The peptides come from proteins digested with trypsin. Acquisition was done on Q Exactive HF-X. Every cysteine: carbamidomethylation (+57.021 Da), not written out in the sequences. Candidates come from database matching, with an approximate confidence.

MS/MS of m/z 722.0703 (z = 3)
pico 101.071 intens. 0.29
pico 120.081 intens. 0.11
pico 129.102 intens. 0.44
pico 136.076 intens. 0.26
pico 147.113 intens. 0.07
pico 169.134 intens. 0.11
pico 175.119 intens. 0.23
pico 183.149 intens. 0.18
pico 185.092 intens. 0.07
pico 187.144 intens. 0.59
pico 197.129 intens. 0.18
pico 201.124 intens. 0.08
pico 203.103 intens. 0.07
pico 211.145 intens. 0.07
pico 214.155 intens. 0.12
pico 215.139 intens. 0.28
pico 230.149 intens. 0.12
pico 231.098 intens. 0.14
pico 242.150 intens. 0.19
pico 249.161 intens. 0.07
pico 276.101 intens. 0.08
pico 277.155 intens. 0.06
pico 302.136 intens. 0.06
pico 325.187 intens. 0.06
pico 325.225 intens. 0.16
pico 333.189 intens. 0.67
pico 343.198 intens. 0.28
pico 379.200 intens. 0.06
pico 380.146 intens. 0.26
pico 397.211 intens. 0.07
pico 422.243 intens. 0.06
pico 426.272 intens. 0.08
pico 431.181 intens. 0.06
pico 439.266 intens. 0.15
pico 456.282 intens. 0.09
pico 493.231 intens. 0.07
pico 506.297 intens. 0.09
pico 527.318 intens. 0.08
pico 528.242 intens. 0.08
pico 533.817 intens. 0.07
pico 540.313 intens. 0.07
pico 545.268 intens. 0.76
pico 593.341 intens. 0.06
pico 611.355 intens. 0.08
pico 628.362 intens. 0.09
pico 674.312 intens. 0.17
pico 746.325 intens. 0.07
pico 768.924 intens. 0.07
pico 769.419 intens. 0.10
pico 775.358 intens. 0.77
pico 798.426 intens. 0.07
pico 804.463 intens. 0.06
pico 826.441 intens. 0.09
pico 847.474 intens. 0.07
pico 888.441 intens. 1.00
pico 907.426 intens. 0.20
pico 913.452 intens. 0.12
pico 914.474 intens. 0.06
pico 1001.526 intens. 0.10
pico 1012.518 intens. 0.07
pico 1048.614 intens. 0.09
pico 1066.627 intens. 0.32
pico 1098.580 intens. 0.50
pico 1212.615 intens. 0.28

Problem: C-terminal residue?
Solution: Arginine, i.e. R.

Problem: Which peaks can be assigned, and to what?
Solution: y1 (175.119); y3 (333.189); y5 (545.268); y6 (674.312); y7 (775.358); y8 (888.441); y9 (1001.526); y10 (1098.580); y11 (1212.615); y14++ (768.924); b2 (215.139); b3 (343.198); b4 (456.282); b5 (527.318); b6 (628.362); b10 (1066.627); b10++ (533.817); y5-NH3 (528.242); b2-H2O (197.129); b3-H2O (325.187); b10-H2O (1048.614); a2 (187.144); internal PI-CO (183.149); internal TE-CO (203.103); internal PI (211.145); internal LQ-CO (214.155); internal TE (231.098); internal LQ (242.150); internal PVK (325.225); internal LQLA (426.272); internal PVKN (439.266); imm(Q) (101.071); y14++ isotope (769.419)

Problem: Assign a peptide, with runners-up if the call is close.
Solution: {"TLQLATPVKNPIITEPDGTR": "confident, 99%"}

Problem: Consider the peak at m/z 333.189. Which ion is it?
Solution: The ion observed at m/z 333.189 is y3. It represents the last 3 residues (GTR), charge 1+.

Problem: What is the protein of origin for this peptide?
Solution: SHSP domain-containing protein (DPMN_007994, A0A9D4RWX0, Dreissena polymorpha), residues 187 to 206.